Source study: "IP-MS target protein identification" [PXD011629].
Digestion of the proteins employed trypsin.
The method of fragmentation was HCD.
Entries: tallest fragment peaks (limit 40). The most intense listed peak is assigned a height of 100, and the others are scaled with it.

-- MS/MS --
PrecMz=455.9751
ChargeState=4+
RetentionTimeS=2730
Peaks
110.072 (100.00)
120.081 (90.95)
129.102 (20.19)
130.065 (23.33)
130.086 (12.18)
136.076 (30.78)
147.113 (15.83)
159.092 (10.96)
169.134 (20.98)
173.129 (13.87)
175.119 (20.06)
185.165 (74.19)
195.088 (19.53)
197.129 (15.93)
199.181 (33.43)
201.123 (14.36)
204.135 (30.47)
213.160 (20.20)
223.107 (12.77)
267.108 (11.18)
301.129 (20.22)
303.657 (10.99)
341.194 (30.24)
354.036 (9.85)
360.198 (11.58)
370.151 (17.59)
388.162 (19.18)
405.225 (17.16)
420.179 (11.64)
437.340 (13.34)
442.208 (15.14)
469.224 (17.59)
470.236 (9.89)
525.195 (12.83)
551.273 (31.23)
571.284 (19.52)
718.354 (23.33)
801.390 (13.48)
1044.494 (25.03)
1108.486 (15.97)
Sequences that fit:
#1 VLLSYHGWM[Oxidation]FTEHGK | confident, 99%
Modified residues: oxidation on M9 | Chemical formula: C85H121N21O22S | Calculated mass: 1819.8716 Da | Precursor error: -0.2 ppm | Bonds covered: 8 of 14 | Protein match: Carnitine O-palmitoyltransferase 1, liver isoform (CPT1A, P50416) | Residues: 128-142 | Species: Homo sapiens | Neutral mass: 1819.871 Da
Interpreted peaks:
ion	m/z
immonium H	110.072
immonium F	120.081
y1-H2O+	129.102
y1-NH3+	130.086
immonium Y	136.076
y1+	147.113
immonium W	159.092
internal LS-CO	173.129
a2+	185.165
internal HG	195.088
internal LS	201.123
y2+	204.135
b2+	213.160
internal EH	267.108
internal YH	301.129
y3+	341.194
internal SYH-H2O	370.151
internal SYH	388.162
y4+	470.236
y5+	571.284
y6+	718.354
y7-CH4SO+	801.390
y9-CH4SO+	1044.494
y9+	1108.486